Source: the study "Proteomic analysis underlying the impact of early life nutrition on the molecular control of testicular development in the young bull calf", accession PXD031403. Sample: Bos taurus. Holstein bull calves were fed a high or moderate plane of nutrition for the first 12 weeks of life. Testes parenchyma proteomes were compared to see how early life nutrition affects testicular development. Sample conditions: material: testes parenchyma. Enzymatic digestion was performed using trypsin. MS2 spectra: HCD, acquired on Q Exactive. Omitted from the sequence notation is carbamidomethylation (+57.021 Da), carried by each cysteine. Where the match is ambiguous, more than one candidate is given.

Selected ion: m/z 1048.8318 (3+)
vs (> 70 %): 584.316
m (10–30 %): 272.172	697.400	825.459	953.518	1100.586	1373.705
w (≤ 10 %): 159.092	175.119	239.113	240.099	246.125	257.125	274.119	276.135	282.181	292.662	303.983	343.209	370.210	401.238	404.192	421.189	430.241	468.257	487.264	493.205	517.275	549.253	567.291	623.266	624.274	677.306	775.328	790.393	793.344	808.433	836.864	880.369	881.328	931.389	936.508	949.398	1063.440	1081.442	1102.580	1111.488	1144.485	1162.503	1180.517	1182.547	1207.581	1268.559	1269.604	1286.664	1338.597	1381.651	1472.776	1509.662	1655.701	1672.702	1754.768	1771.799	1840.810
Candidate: unassigned
Precursor neutral mass: 3143.474 Da